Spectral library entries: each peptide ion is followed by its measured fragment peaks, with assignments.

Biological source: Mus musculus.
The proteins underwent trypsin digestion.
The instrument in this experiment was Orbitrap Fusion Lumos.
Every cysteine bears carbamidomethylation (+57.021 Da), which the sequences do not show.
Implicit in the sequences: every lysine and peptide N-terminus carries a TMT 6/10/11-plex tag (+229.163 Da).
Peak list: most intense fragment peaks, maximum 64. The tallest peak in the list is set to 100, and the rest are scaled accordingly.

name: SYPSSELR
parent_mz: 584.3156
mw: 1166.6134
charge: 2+
peaks:
  136.076: 30.1  # immonium Y
  156.113: 6.7
  158.093: 23.9  # y1-NH3
  173.150: 6.7
  175.119: 100.0  # y1
  176.160: 8.9
  183.149: 5.5
  188.160: 12.5
  201.124: 4.7
  213.087: 5.2
  217.082: 7.3  # int(SE)
  230.170: 91.9  # whole tag
  233.129: 5.5
  235.119: 7.6
  271.177: 18.3  # y2-NH3
  272.171: 4.7
  279.080: 17.8
  287.192: 4.7
  288.203: 90.0  # y2
  307.075: 5.3
  312.178: 12.8
  317.203: 41.5  # b1
  323.234: 6.8
  323.736: 11.2
  335.135: 6.0
  359.214: 4.7
  376.276: 35.9
  401.168: 7.8  # int(PSSE)
  425.262: 6.4
  452.271: 31.1  # a2
  473.330: 11.7
  480.266: 56.1  # b2
  486.257: 5.6
  512.296: 7.5
  513.298: 7.5
  535.835: 8.0
  560.790: 7.6
  574.304: 19.7
  591.310: 7.1  # y5
  628.333: 5.7
  630.329: 11.7
  633.360: 16.4
  646.340: 5.8  # b4-H2O
  664.351: 18.5  # b4
  666.369: 4.8
  667.371: 5.0
  671.336: 14.0  # y6-NH3
  688.363: 37.4  # y6
  723.387: 11.9  # a5
  733.372: 13.4  # b5-H2O
  751.382: 21.5  # b5
  796.415: 6.2
  834.414: 7.2
  851.426: 14.0  # y7
  852.430: 29.4  # a6
  862.416: 9.5  # b6-H2O
  880.426: 48.5  # b6
  938.458: 15.1
  965.517: 4.6
  993.475: 5.0
  995.484: 4.8
  1009.497: 25.6
  1010.495: 44.2
  1013.503: 36.4
ID confidence: near certain, 99%

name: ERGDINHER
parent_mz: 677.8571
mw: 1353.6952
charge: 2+
peaks:
  150.937: 5.9
  158.092: 25.7  # y1-NH3
  161.539: 6.2
  171.113: 6.2
  175.119: 100.0  # y1
  183.113: 8.3
  199.144: 12.5
  213.087: 6.3
  217.100: 8.4
  230.170: 32.2  # whole tag
  237.374: 7.1
  241.129: 6.4
  245.095: 5.8
  257.328: 5.7
  258.156: 24.4
  304.161: 7.3  # y2
  311.665: 5.5
  346.791: 5.9
  352.161: 7.5
  359.212: 6.0  # b1
  445.781: 5.7
  512.281: 21.1
  515.314: 10.4  # b2
  518.521: 6.5
  550.341: 10.1
  560.761: 7.7
  563.230: 7.5
  569.304: 77.6
  590.797: 6.5  # b8²⁺
  599.805: 7.5
  602.806: 7.0
  613.331: 33.6
  633.378: 10.3
  648.314: 19.3
  660.830: 17.1
  668.348: 23.1  # y5
  669.344: 48.1  # parent-NH3²⁺
  670.337: 20.0  # b4-NH3
  687.362: 12.2  # b4
  880.502: 6.4
  897.463: 18.0  # b6-NH3
  914.490: 12.2  # b6
  936.057: 6.2
  1113.720: 6.8
  1119.251: 7.1
  1121.856: 6.9
  1136.547: 6.3
  1152.598: 9.7
  1180.553: 7.1
ID confidence: near certain, 99%

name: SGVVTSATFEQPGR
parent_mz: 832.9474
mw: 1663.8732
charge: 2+
peaks:
  120.081: 20.9  # immonium F
  133.043: 6.2
  136.076: 6.1
  158.093: 23.2  # y1-NH3
  172.108: 7.6
  173.150: 8.4
  175.119: 51.9  # y1
  178.301: 12.5
  186.153: 7.1
  188.160: 20.6
  215.114: 12.5  # y2-NH3
  221.129: 8.6
  230.170: 100.0  # whole tag
  242.114: 6.4
  246.156: 43.9
  248.181: 19.2
  276.167: 6.5
  289.207: 15.1  # a1
  312.167: 32.9  # y3-NH3
  317.203: 20.0  # b1
  329.194: 34.2  # y3
  331.219: 9.8
  343.161: 6.1
  344.214: 8.3
  374.224: 33.3  # b2
  376.276: 13.1
  418.251: 9.1
  422.215: 8.1
  439.242: 6.2  # y4-H2O
  440.225: 12.3  # y4-NH3
  445.298: 43.7  # a3
  457.252: 25.3  # y4
  460.260: 8.6
  473.293: 47.4  # b3
  489.287: 8.9
  547.292: 7.4
  572.361: 32.4  # b4
  576.319: 20.5
  577.331: 6.8
  586.295: 7.0  # y5
  605.325: 9.6
  618.329: 8.1
  661.410: 8.2
  673.409: 19.4  # b5
  689.402: 6.3
  705.363: 15.3
  733.363: 7.1  # y6
  746.424: 27.5
  760.440: 15.8  # b6
  805.462: 12.2
  914.514: 10.3  # b8-H2O
  932.526: 21.7  # b8
  962.489: 6.7
  992.478: 11.2  # y9
  1093.531: 11.3  # y10
  1192.598: 9.7  # y11
  1193.589: 9.9
  1208.633: 8.6  # b10
  1349.689: 12.0
  1421.677: 7.7
  1506.762: 6.5
  1507.757: 24.3
  1508.731: 22.6
  1509.758: 23.4
ID confidence: near certain, 99%

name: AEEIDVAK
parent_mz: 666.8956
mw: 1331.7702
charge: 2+
peaks:
  136.076: 3.2
  155.127: 1.4
  159.134: 1.3
  173.150: 6.2
  175.119: 3.3
  175.157: 3.9
  176.160: 5.3
  186.153: 4.2
  188.160: 9.6
  218.151: 1.3
  229.119: 1.6  # int(ID)
  229.167: 3.7
  230.171: 96.3  # whole tag
  241.082: 1.5  # int(EE-H2O)
  248.181: 2.1
  259.093: 3.0  # int(EE)
  273.213: 17.7  # a1
  301.208: 24.2  # b1
  313.245: 1.4
  330.235: 1.5
  330.271: 1.4
  358.162: 2.2  # int(EID)
  358.230: 3.0
  359.029: 3.3
  367.230: 2.1
  376.277: 37.7  # y1
  402.256: 12.5  # a2
  430.251: 29.8  # b2
  447.314: 31.6  # y2
  469.194: 2.1
  487.204: 1.4  # int(EEID)
  489.362: 3.4
  505.320: 1.5
  531.299: 15.0  # a3
  546.383: 43.0  # y3
  558.289: 1.7
  559.294: 50.2  # b3
  600.356: 1.7
  644.384: 8.7  # y4-NH3
  657.889: 4.1  # parent-H2O²⁺
  661.410: 22.0  # y4
  672.378: 16.9  # b4
  689.405: 2.5
  715.421: 3.7
  769.396: 2.7  # b5-H2O
  774.494: 11.4  # y5
  786.404: 2.7
  787.406: 100.0  # b5
  844.427: 2.3
  858.479: 4.7  # a6
  885.526: 2.0  # y6-H2O
  886.474: 26.0  # b6
  903.537: 9.2  # y6
  957.511: 15.6  # b7
  975.523: 5.0
  1014.572: 1.5  # y7-H2O
  1032.579: 8.6  # y7
  1103.617: 9.3
  1157.635: 5.5
  1160.642: 4.0
  1174.653: 18.5
  1175.654: 30.7
  1177.662: 18.8
  1178.662: 20.1
ID confidence: near certain, 99%

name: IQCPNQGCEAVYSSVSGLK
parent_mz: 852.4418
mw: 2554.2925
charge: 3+
peaks:
  133.043: 16.6  # immonium C(cam)
  136.076: 27.8  # immonium Y
  178.300: 8.6
  186.087: 5.4  # int(QG)
  199.072: 7.1
  212.103: 12.4  # int(PN)
  218.060: 14.4  # int(GC)
  230.170: 74.8  # whole tag
  248.181: 16.0
  251.103: 6.4  # int(YS)
  290.080: 9.9  # int(CE)
  299.192: 9.4
  302.114: 6.8
  315.260: 9.5  # a1
  316.176: 5.1
  320.124: 8.4
  323.135: 9.6
  329.092: 5.2  # int(GCE-H2O)
  340.162: 10.9  # int(PNQ)
  343.255: 18.7  # b1
  344.214: 18.8
  347.103: 5.8  # int(GCE)
  361.118: 10.8  # int(CEA)
  376.276: 69.5  # y1
  380.156: 7.2
  418.139: 5.5  # int(GCEA)
  421.723: 5.4
  429.303: 13.1
  457.298: 19.8
  471.313: 50.4  # b2
  477.239: 5.6
  485.753: 35.1
  489.360: 19.3  # y2
  505.257: 6.4
  505.751: 12.5
  514.264: 37.2
  514.320: 5.2
  540.264: 7.2
  540.335: 15.4
  546.382: 56.7  # y3
  558.345: 34.4
  603.349: 23.6  # a3
  631.344: 100.0  # b3
  633.414: 81.9  # y4
  650.287: 9.1
  677.419: 12.3
  705.413: 12.1
  732.483: 13.6  # y5
  814.444: 7.0  # a5
  819.515: 19.2  # y6
  824.488: 7.5
  842.440: 40.7  # b5
  859.467: 6.0
  906.547: 18.6  # y7
  942.506: 6.8  # a6
  943.506: 7.0  # a6 13C
  970.498: 38.5  # b6
  1010.495: 10.2  # b7-NH3
  1027.520: 34.0  # b7
  1069.610: 19.2  # y8
  1187.552: 6.6  # b8
  1188.555: 7.3  # b8 13C
  1316.594: 11.7  # b9
  1387.628: 11.9  # b10
ID confidence: near certain, 99%

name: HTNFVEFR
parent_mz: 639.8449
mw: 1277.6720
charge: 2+
peaks:
  120.081: 18.6  # immonium F
  156.123: 3.3
  158.093: 12.3  # y1-NH3
  159.133: 4.6
  173.150: 7.0
  175.119: 34.8  # y1
  175.157: 3.7
  176.160: 8.9
  186.153: 8.0
  188.160: 12.7
  190.098: 7.0
  216.098: 5.6
  229.167: 3.8
  230.171: 100.0  # whole tag
  246.156: 7.2
  248.181: 40.2
  262.119: 3.8
  273.213: 8.0
  277.666: 3.4
  291.664: 15.0
  305.161: 11.3  # y2-NH3
  317.203: 4.6
  322.188: 49.2  # y2
  339.235: 8.7  # a1
  342.687: 4.2
  345.197: 24.9
  351.201: 8.7
  363.167: 7.3  # int(TNF)
  365.198: 10.6  # b4²⁺
  367.230: 16.0  # b1
  376.276: 16.5
  388.240: 11.0
  451.231: 3.3  # y3
  468.277: 5.5  # b2
  477.324: 6.5
  479.253: 4.4  # b6²⁺
  501.324: 7.1
  524.308: 3.8
  565.353: 6.0
  582.320: 16.7  # b3
  607.879: 32.0
  617.309: 6.3
  630.367: 4.7
  663.403: 5.0
  697.366: 3.5  # y5
  701.394: 12.4  # a4
  729.388: 20.5  # b4
  740.414: 4.1
  800.461: 6.0  # a5
  803.388: 3.5
  811.410: 5.8  # y6
  828.456: 9.1  # b5
  912.457: 16.4  # y7
  935.513: 13.4
  957.498: 9.9  # b6
  1049.513: 7.6
  1050.530: 5.3
  1056.623: 3.7
  1057.620: 9.0
  1103.532: 3.3
  1104.531: 4.1
  1120.551: 13.7
  1121.556: 23.5
  1124.564: 17.8
ID confidence: near certain, 99%